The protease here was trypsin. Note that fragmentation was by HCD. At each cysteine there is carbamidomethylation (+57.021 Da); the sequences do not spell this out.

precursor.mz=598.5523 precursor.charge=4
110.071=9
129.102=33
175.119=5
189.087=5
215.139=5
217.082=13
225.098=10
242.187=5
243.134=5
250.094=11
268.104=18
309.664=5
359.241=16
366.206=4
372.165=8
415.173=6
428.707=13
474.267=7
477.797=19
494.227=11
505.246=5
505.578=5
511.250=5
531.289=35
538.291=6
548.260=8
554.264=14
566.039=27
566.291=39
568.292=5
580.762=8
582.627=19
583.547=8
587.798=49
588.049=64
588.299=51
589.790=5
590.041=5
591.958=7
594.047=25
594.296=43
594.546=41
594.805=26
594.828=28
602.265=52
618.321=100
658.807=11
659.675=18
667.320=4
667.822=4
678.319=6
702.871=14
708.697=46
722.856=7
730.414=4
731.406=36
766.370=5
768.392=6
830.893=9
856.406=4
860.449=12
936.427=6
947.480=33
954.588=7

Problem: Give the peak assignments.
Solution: 110.07 imm. H, 175.12 y1, 189.09 int. TD-CO, 215.14 int. EI-CO, 217.08 int. TD, 242.19 int. LK, 243.13 int. EI, 250.09 b2-H2O, 268.10 b2, 309.66 y6++, 359.24 y3, 366.21 y7++, 372.17 b6++, 415.17 b3, 428.71 b7++, 474.27 y4, 494.23 b8++, 511.25 b13+++, 531.29 y5, 538.29 y10++, 554.26 b14+++, 566.04 y20++++, 566.29 y20++++ 13C, 591.96 b15+++, 594.05 prec-H2O++++, 594.30 prec-NH3++++, 594.55 prec-NH3++++ 13C, 594.83 y11++, 602.27 b10++, 618.32 y6, 658.81 b11++, 659.68 y18+++, 678.32 b18+++, 702.87 y13++, 708.70 y19+++, 722.86 b12++, 731.41 y7, 766.37 b13++, 768.39 y14++, 830.89 b14++, 856.41 b7, 860.45 y8, 947.48 y9

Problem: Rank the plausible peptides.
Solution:
  (+43.01)-SHFGRDLMTDLKSEISGDLAR, 0.99